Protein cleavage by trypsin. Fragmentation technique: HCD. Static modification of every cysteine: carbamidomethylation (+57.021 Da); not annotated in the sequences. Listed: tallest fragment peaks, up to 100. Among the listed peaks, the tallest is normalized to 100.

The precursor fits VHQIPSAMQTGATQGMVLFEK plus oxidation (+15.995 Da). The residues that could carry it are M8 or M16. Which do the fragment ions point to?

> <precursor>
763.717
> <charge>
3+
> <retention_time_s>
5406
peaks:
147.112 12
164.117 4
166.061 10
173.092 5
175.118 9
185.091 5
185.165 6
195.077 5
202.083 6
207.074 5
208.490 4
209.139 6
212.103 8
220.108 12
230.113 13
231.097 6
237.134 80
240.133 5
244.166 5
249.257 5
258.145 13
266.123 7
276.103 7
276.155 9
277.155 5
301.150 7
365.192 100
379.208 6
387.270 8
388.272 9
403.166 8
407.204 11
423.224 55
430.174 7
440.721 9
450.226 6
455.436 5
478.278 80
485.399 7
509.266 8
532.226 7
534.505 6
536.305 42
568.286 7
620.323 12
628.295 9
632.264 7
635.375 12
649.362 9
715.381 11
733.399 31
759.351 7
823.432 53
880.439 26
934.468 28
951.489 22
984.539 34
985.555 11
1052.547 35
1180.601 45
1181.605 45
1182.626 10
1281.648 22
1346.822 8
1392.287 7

The modification is located at M8, i.e. VHQIPSAM(ox)QTGATQGMVLFEK. The assignment to M8 agrees with y7+ at 823.432, y9+ at 1052.547 and y11+ at 1180.601, while the assignment to M16 does not.

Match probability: 0.99
Identified fragments: y1+ = 147.112, AT internal = 173.092, PS internal = 185.091, a2+ = 209.139, QT-H2O internal = 212.103, QT internal = 230.113, b2+ = 237.134, y2-H2O+ = 258.145, HQ internal = 266.123, M(ox)Q internal = 276.103, y2+ = 276.155, ATQ internal = 301.150, b3+ = 365.192, HQI internal = 379.208, PSAM(ox) internal = 403.166, y3+ = 423.224, b8++ = 440.721, b4+ = 478.278, y4+ = 536.305, y5+ = 635.375, b7-H2O+ = 715.381, b7+ = 733.399, y7+ = 823.432, b8+ = 880.439, y8-NH3+ = 934.468, y8+ = 951.489, y9+ = 1052.547, y11+ = 1180.601, y11+ 13C = 1181.605, y12+ = 1281.648